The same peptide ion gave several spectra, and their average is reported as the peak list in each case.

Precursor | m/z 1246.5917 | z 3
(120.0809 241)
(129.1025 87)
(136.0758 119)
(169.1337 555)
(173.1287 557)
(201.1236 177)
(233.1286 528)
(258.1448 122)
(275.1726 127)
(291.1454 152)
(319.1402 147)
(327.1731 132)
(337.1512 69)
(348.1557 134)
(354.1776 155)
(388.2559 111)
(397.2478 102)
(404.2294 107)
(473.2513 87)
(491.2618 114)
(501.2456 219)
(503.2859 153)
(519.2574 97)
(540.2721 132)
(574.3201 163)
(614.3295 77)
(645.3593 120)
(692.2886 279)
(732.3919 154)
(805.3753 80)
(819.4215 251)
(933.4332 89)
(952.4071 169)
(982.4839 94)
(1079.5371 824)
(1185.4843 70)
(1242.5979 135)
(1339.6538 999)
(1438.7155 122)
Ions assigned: 275.17: y2 +QK | 388.26: y3 +L | 503.29: y4 +D | 574.32: y5 +A | 645.36: y6 +A | 732.39: y7 +S | 819.42: y8 +S | 982.48: y9 +Y | 1079.54: y10 +P | 540.27: y10²⁺ | 1242.60: y11 +Y | 1339.65: y12 +P | 1438.72: y13 +V | 201.12: b2 +SI | 258.14: b3 +G | 519.26: b6 +GGF | 129.10: y1-H2O | 354.18: b5-H2O | 501.25: b6-H2O | 614.33: b7-H2O | 173.13: a2 | 491.26: a6 | 319.14: internal GGGF | 348.16: internal PYS | 120.08: Imm-F | 136.08: Imm-Y
Peptide: SIGGGFIVDEEHFGQQDSAPVEVPYPYSSAADLQK, probability 0.90
PTMs: none; Explained intensity: 70%; Protein: L-serine dehydratase 2 (sdaB, P30744); Residues: 145-179; Species: Escherichia coli

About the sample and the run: This sample is of Escherichia coli origin. MS/MS fragmentation: HCD.